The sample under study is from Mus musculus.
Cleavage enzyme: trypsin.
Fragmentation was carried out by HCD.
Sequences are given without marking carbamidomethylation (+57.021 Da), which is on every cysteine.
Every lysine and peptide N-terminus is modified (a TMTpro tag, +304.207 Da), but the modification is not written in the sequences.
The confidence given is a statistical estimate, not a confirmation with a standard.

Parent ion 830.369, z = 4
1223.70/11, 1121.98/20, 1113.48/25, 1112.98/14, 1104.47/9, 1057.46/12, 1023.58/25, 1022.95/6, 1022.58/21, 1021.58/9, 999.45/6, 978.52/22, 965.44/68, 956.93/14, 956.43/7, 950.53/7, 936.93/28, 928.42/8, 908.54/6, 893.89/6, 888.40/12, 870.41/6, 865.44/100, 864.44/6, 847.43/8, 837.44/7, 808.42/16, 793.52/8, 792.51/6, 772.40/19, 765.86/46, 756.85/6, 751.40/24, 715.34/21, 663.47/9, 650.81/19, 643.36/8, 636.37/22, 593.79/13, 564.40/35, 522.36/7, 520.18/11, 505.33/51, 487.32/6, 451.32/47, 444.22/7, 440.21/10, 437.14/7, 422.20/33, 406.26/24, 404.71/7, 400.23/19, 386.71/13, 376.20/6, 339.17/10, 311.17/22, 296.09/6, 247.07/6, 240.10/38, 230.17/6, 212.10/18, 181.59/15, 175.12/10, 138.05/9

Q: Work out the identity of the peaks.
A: y1 175.12, y3 400.23, y5 643.36, y6 772.40, y6^2 386.71, y7^2 444.22, y10^2 593.79, y11^2 650.81, y12^2 715.34, y13^2 765.86, y15^2 888.40, y16^2 936.93, y17^2 965.44, y18^2 1022.95, b1 406.26, b2 505.33, b3 636.37, b4 751.40, b5 808.42, b6 865.44, b7 978.52, y7-NH3 870.41, y8-NH3 999.45, y13-H2O^2 756.85, y16-NH3^2 928.42, y17-H2O^2 956.43, y17-NH3^2 956.93, y19-H3PO4^2 1057.46, y20-H3PO4^2 1121.98, b2-H2O 487.32, b6-H2O 847.43, a6 837.44, a7 950.53, int(PN) 212.10, int(MD) 247.07

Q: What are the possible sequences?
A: TVMDGGLES(ph)DGPNMTENGLEDESRPQR, high, 99%

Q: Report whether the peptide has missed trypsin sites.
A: None.

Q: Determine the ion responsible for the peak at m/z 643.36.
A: The annotation at m/z 643.36 is y5, which stands for the last 5 residues (SRPQR), charge 1+.

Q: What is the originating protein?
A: FMR1 autosomal homolog 2 (Fxr2, A0A991EKZ2), residues 635 to 661.

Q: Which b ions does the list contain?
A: b1, b2, b3, b4, b5, b6 and b7.